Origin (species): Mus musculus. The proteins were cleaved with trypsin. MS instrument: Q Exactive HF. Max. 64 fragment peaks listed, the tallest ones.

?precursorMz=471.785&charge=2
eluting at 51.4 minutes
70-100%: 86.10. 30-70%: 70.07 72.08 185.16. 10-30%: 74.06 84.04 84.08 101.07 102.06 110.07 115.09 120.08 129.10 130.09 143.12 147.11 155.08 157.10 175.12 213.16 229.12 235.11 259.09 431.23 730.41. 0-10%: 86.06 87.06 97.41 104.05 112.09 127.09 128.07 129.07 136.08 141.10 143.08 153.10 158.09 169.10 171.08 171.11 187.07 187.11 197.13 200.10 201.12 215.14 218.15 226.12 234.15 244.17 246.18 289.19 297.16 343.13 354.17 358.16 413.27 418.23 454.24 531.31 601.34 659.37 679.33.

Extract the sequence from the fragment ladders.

A precursor at m/z 471.785 with charge 2+ means a neutral mass of 941.555 Da.

y series read C-terminus first; origin at water plus a proton (19.018):
y1 147.11: +128.09 = K
y2 218.15: +71.04 = A
y3 289.19: +71.04 = A
y4 418.23: +129.04 = E
y5 531.31: +113.08 = L/I
y6 659.37: +128.06 = Q
y7 730.41: +71.04 = A
Taking the last y ion from MH+ leaves 212.15 = perhaps L/I + V (order unknown)

Partial sequence: <gap 212.15>AQLEAAK. Each L may be isoleucine.

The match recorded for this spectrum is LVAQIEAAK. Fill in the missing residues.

212.15 Da is LV, whose residues add up to 212.152.
Peptide mass: 941.555 Da (calculated).

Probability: 0.99
Peak assignments:
| m/z | ion |
|---|---|
| 86.10 | imm L/I |
| 72.08 | imm V |
| 185.16 | a2 |
| 730.41 | y7 |
| 84.08 | imm K-NH3 |
| 129.10 | y1-H2O |
| 147.11 | y1 |
| 213.16 | b2 |
| 143.12 | internal-VA-CO |
| 84.04 | imm E-H2O |
| 102.06 | imm E |
| 130.09 | y1-NH3 |
| 101.07 | imm Q |
| 115.09 | internal-AA-CO |
| 200.10 | internal-AQ |
| 531.31 | y5 |
| 143.08 | internal-AA |
| 201.12 | y2-NH3 |
| 289.19 | y3 |
| 418.23 | y4 |
| 171.11 | internal-VA |
| 218.15 | y2 |
| 659.37 | y6 |